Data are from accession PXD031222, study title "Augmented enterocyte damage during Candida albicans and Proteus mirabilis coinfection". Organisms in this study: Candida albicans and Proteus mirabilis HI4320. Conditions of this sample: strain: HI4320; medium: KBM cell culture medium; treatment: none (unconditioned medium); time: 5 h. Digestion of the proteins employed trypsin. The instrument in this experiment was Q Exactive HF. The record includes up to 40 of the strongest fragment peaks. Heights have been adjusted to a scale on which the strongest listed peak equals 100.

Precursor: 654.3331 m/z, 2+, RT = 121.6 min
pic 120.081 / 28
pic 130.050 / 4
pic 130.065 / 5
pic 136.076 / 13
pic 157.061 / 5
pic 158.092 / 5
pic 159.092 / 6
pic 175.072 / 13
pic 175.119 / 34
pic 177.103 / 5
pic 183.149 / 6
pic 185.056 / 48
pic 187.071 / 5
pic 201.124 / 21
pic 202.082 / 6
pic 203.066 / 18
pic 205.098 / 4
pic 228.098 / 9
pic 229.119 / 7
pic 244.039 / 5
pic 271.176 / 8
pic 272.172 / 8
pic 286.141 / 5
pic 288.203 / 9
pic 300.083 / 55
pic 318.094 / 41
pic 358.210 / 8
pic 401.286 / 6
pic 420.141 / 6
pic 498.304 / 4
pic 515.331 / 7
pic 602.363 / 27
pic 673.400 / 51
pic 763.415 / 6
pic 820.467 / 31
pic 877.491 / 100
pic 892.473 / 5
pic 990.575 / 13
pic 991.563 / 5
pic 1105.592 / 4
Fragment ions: 877.491 (y8) | 300.083 (b3-H2O) | 673.400 (y6) | 185.056 (b2-H2O) | 318.094 (b3) | 175.119 (y1) | 820.467 (y7) | 120.081 (Imm-F) | 602.363 (y5) | 201.124 (DL-CO internal) | 203.066 (b2) | 175.072 (a2) | 990.575 (y9) | 288.203 (y2) | 271.176 (y2-NH3) | 515.331 (y4) | 229.119 (DL internal) | 202.082 (SN internal) | 401.286 (y3) | 177.103 (GF-CO internal) | 286.141 (DLG internal) | 158.092 (y1-NH3) | 205.098 (GF internal) | 498.304 (y4-NH3) | 1105.592 (y10)
Likeliest peptide: DSDLGFASNIIR - confident, 99%
PTMs: none; Chemical formula: C56H90N16O20; Backbone bonds with an ion: 10 of 11; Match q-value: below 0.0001; From protein: Plasmid-related membrane protein (PMI2454, B4EWS1); Location: 305-316; Species: Proteus mirabilis; Neutral mass: 1306.652 Da; Order not shown by the fragments: D1-S2